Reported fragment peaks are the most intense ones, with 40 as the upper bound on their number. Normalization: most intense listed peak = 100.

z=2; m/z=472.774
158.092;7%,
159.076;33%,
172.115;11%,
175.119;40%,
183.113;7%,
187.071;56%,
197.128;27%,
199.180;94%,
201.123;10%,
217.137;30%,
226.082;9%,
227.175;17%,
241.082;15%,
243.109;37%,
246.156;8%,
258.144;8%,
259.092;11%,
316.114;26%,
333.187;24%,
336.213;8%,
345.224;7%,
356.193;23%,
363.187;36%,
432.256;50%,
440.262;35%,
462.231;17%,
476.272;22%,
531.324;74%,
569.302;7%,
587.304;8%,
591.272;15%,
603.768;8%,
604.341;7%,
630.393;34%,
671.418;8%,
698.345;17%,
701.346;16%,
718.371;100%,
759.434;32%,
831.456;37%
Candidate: IINQLSEK
How sure: high
Molecular formula: C41H73N11O14; Monoisotopic mass: 943.5338 Da; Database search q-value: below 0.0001; Measured neutral mass: 943.533 Da; Stretches of unproven order: N3-Q4, S6-K8
Peak labels:
  199.180 a2
  227.175 b2
  258.144 y2-H2O
  356.193 internal INQ
  363.187 y3
  476.272 y4
  587.304 y5-NH3
  701.346 y6-NH3
  718.371 y6
  831.456 y7

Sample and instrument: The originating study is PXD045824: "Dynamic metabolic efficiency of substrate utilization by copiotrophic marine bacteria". Species in the dataset: Alteromonas macleodii and Ruegeria pomeroyi DSS-3. Peptides were generated by digestion with trypsin. Mass spectrometer used: Orbitrap Fusion.